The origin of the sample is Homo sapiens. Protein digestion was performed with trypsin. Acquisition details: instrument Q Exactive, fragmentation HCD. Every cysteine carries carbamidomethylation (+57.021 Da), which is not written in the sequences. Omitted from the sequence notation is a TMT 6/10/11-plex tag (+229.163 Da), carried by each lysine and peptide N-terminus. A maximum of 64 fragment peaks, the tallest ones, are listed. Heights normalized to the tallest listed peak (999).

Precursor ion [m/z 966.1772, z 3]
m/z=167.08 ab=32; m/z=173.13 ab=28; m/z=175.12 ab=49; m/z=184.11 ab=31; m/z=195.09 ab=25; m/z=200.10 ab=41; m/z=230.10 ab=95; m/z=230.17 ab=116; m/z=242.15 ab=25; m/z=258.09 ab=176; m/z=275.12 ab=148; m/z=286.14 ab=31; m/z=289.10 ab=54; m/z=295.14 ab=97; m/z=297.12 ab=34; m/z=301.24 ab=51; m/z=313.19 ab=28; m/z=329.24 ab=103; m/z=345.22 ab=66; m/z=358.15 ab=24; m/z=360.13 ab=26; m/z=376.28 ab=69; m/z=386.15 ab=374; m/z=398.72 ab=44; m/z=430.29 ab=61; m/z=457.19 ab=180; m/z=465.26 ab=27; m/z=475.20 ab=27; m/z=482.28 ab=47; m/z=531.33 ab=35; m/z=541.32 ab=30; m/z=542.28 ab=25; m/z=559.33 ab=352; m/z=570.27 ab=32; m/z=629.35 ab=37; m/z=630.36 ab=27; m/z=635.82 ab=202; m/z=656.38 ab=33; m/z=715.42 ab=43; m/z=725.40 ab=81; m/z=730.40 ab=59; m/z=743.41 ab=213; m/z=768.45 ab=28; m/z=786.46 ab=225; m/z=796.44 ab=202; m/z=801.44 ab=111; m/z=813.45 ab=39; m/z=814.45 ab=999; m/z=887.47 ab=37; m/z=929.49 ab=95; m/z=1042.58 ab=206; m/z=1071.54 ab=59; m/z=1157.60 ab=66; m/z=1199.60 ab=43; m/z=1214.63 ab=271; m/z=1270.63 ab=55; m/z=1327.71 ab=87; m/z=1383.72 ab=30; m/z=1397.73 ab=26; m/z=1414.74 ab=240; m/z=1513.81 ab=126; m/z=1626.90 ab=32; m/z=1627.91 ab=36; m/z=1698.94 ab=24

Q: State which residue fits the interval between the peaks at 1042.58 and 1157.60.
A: Gap of 115.02 observed, consistent with residue mass 115.03 for aspartate (D).

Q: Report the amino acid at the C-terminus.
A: Arginine, i.e. R.

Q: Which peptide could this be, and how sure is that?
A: VTEPSAPCQALVSIGDLQATFHGIR
Certainty: 99%

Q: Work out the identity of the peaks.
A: 175.12 -> y1; 195.09 -> internal-HG; 200.10 -> internal-QA; 230.10 -> internal-PC-CO; 230.17 -> tag ion; 242.15 -> internal-LQ; 258.09 -> internal-PC; 286.14 -> internal-IGD; 289.10 -> internal-CQ; 301.24 -> a1; 313.19 -> internal-QAL; 329.24 -> b1; 345.22 -> y3; 360.13 -> internal-CQA; 386.15 -> internal-PCQ; 430.29 -> b2; 457.19 -> internal-APCQ; 482.28 -> y4; 531.33 -> a3; 541.32 -> b3-H2O; 559.33 -> b3; 570.27 -> internal-PCQAL; 629.35 -> y5; 656.38 -> b4; 715.42 -> a5; 725.40 -> b5-H2O; 730.40 -> y6; 743.41 -> b5; 786.46 -> a6; 796.44 -> b6-H2O; 801.44 -> y7; 814.45 -> b6; 929.49 -> y8; 1042.58 -> y9; 1071.54 -> b8; 1157.60 -> y10; 1199.60 -> b9; 1214.63 -> y11; 1270.63 -> b10; 1327.71 -> y12; 1383.72 -> b11; 1397.73 -> y13-NH3; 1414.74 -> y13; 1513.81 -> y14; 1626.90 -> y15; 1627.91 -> y15 isotope

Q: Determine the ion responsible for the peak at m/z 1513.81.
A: The peak at m/z 1513.81 comes from y14, that is, the last 14 residues (VSIGDLQATFHGIR), charge 1+.

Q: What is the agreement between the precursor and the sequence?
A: -0.6 ppm, based on a calculated m/z of 966.1778.

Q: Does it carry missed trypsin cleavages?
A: No site was missed.

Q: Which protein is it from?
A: Serine/threonine-protein phosphatase 6 regulatory subunit 1 (PPP6R1, Q9UPN7), residues 788 to 812.